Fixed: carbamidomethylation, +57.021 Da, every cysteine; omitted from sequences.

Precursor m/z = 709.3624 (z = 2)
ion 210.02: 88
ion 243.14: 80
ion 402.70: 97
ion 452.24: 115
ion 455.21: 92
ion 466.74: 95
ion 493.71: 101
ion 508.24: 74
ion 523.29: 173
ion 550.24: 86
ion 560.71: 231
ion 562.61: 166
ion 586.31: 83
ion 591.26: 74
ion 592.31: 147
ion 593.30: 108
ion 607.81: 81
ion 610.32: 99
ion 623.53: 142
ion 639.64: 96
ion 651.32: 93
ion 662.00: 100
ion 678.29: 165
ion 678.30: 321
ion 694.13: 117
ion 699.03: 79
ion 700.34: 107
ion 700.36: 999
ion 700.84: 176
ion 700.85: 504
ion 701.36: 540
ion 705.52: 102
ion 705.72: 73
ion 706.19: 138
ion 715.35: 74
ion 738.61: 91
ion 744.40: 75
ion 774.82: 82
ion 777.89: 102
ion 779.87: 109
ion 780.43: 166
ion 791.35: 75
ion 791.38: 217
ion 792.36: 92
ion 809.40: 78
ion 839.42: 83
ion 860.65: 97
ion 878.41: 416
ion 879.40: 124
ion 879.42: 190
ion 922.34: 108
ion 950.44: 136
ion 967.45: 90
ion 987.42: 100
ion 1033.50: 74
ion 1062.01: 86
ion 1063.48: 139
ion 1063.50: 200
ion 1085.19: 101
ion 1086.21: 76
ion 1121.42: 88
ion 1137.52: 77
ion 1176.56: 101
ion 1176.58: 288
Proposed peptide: QLINASISGEEEK, probability 99%
Modified residues: none; Elemental formula: C59H100N16O24; Monoisotopic mass: 1416.7096 Da; Error: +0.4 ppm; Explained intensity: 39%; Protein: DNA-directed RNA polymerase subunit Rpo1C (rpo1C, A0ABY6HP60); Location: 359-371; Taxon: Candidatus Lokiarchaeum; Measured neutral mass: 1416.710 Da; Order not fixed by the main ion series: Q1-L2, N4-A5, G9-K13
Peak annotations:
700.36 p-H2O++
701.36 p-NH3++ isotope
700.85 p-NH3++
878.41 y8+
1176.58 y11+
791.38 y7+
523.29 b5-NH3+
678.29 y6+
1063.48 y10+
452.24 b4-NH3+
610.32 b6-NH3+
591.26 y5+

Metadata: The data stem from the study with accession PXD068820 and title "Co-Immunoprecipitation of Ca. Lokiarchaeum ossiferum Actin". Origin (species): Candidatus Lokiarchaeum ossiferum. Experimental condition: material: formaldehyde-crosslinked cell lysate; treatment: anti-Lokiactin antibody pull-down; extract: immunoprecipitation, on-bead digest. The peptides result from digestion with trypsin. The measurements were made on timsTOF HT.